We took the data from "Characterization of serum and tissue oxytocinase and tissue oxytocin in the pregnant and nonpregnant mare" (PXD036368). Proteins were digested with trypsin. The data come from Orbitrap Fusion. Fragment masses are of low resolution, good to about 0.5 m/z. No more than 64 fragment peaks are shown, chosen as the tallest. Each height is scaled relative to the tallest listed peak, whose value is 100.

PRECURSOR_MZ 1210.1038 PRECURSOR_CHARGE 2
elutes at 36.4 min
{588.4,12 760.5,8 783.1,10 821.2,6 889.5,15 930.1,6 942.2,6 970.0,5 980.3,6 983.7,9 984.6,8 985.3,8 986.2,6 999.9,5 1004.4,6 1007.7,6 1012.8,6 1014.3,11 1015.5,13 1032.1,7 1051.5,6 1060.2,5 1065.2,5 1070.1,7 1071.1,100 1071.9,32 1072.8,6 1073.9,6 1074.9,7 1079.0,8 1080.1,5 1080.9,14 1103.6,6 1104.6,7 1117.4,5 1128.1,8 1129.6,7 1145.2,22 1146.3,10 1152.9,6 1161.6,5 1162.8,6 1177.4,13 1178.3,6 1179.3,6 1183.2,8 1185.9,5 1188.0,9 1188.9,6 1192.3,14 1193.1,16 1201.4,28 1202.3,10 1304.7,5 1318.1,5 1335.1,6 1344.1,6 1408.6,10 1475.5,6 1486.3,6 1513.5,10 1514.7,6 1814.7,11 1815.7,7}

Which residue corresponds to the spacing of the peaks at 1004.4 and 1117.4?
The distance between the peaks is 113.0, which fits the residue mass of leucine or isoleucine (L/I), 113.1.

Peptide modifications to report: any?
No, nothing to report.

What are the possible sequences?
QAFITAQNHGYALDSTLPTGWK
Confidence: 0.99

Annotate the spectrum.
ion	m/z
y5+	588.4
b7+	760.5
y8+	889.5
y17++	930.1
a9+	983.7
y9+	1004.4
b19++	1015.5
b10-NH3+	1051.5
y10+	1117.4
precursor-H2O++	1201.4
y13+	1408.6
b14-NH3+	1513.5
b14-NH3+ isotope	1514.7

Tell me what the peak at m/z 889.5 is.
m/z 889.5 is assigned as y8+, that is, the last 8 residues (STLPTGWK), charge 1+.

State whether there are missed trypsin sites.
None were missed.